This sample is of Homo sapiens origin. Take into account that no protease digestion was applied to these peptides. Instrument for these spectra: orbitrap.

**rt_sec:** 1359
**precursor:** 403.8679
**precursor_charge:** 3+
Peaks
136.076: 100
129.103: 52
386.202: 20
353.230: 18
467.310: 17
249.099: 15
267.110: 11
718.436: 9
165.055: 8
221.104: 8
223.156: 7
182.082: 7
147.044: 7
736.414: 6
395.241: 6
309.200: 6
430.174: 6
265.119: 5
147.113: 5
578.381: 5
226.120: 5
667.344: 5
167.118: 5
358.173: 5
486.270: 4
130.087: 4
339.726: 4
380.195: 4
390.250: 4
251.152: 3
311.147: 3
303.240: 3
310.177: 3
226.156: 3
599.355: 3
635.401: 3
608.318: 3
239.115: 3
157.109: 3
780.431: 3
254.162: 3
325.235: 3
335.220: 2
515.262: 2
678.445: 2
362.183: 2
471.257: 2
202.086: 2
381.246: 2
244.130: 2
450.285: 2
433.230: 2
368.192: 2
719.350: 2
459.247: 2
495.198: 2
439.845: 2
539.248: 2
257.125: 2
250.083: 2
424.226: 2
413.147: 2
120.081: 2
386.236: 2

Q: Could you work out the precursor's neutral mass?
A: 1208.582 Da, found by subtracting 1.00728 from the m/z and multiplying the difference by 3.

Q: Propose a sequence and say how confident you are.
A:
1. YEHIKNDKY	99%

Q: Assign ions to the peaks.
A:
182.08	y1+
310.18	y2+
539.25	y4+
667.34	y5+
780.43	y6+
459.25	y7++
430.17	b3+
265.12	a2+
358.17	KND internal
362.18	EHI-H2O internal
380.20	EHI internal
471.26	IKND internal
486.27	KNDK internal
136.08	Y immonium

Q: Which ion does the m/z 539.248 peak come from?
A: Peak at m/z 539.248, assigned y4+: the last 4 residues (NDKY), charge 1+.

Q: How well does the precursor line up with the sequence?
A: From the calculated m/z, 403.8681, an error of -0.6 ppm follows.

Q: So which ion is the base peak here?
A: The ion at m/z 136.076 is Y immonium, corresponding to the immonium ion of tyrosine.

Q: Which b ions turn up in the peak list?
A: b3.